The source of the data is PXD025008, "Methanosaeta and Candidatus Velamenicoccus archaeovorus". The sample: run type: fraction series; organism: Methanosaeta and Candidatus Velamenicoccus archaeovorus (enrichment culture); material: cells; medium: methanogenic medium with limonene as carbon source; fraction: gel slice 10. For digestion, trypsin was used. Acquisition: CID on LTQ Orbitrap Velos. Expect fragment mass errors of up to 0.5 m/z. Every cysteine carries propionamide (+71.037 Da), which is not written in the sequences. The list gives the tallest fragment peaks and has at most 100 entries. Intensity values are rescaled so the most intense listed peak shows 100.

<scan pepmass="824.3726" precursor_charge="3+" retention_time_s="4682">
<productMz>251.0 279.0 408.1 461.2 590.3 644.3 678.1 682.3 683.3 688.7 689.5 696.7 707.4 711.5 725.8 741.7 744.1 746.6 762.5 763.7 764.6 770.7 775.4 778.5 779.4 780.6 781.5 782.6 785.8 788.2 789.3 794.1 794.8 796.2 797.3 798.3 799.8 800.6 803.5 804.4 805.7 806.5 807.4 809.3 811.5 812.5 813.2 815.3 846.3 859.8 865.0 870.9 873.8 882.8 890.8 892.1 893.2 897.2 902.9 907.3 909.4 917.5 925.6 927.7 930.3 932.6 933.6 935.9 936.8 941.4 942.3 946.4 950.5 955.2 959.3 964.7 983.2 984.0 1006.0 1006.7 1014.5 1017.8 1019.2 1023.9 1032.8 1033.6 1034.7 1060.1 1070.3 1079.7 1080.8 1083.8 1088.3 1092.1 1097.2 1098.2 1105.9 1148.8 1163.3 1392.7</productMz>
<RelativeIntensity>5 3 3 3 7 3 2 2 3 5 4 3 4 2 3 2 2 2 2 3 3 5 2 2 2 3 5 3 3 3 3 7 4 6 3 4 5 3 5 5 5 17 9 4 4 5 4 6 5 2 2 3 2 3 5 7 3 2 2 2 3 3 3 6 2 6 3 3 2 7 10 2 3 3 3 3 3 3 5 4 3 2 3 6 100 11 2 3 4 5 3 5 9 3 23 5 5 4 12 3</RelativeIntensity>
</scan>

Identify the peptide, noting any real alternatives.
DYEPLYHPDYVFDQVEQADK (very strong, 99%)

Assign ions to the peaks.
461.2 (y4+) | 1032.8 (y17++) | 1097.2 (y18++) | 279.0 (b2+) | 408.1 (b3+) | 781.5 (b6+) | 1392.7 (b11+) | 1163.3 (b19++) | 1088.3 (y18-H2O++ or y18-NH3++) | 782.6 (b6+ isotope)

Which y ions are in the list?
y4, y17 and y18.

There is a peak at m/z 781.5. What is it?
That's b6+ at m/z 781.5, in other words the first 6 residues (DYEPLY), charge 1+.

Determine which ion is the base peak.
Peak at m/z 1032.8, assigned y17++: the last 17 residues (PLYHPDYVFDQVEQADK), charge 2+.

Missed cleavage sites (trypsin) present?
It has none.